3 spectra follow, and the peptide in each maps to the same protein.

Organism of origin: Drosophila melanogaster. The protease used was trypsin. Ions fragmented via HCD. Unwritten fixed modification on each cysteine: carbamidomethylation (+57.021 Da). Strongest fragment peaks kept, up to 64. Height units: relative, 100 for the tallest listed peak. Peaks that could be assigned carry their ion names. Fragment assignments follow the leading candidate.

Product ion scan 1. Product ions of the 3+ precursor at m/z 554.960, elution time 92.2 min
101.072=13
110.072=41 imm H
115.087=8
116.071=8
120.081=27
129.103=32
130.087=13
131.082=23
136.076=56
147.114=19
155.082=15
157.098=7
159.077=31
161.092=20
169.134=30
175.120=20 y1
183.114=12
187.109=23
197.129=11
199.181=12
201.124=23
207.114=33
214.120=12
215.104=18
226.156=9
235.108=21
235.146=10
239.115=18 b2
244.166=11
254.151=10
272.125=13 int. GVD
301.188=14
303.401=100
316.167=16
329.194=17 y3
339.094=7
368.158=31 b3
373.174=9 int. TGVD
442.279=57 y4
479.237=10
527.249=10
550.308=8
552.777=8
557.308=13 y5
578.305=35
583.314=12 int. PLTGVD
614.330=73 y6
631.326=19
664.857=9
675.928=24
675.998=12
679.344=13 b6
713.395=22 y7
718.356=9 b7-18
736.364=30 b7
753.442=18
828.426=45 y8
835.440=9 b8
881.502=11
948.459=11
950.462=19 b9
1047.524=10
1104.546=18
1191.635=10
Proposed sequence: THEPLTGVDVGDIGPR
Confidence in the match: 90%

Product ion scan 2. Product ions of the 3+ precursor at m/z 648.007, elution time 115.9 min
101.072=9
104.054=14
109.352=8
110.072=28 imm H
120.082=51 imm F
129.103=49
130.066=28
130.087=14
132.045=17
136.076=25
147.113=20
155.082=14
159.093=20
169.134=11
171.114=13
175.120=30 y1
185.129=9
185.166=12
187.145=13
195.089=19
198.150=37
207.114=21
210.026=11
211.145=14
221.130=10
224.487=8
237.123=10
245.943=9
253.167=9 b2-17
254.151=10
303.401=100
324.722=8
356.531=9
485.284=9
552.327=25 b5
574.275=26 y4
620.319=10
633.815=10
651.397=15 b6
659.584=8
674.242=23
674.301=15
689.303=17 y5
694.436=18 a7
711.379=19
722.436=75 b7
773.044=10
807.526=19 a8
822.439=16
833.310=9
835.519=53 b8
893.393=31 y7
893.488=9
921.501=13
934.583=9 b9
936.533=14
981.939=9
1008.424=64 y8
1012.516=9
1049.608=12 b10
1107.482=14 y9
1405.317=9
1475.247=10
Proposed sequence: LRPNAVALVDGFDFHDR
Confidence in the match: 99%

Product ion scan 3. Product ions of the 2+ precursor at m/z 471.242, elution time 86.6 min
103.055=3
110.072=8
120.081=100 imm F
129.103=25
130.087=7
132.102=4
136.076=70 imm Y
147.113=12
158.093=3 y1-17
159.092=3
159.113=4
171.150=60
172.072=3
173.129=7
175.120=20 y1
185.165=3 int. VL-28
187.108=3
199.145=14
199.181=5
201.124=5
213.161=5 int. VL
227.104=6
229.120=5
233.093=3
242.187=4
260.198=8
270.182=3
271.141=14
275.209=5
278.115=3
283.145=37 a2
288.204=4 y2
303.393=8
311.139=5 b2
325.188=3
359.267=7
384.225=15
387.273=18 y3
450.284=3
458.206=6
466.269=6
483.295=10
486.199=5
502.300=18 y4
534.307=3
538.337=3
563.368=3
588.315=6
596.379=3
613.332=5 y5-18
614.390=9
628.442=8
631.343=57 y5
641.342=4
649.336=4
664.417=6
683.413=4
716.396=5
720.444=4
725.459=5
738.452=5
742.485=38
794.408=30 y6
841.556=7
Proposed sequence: FYEDVLR
Confidence in the match: 99%

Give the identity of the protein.
Acyl-coenzyme A oxidase (Dmel\CG4586, Q9W3U0).

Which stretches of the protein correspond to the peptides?
THEPLTGVDVGDIGPR (232-247), FYEDVLR (369-375), LRPNAVALVDGFDFHDR (614-630).

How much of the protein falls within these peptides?
Sequence coverage: 40/677 residues, 6%.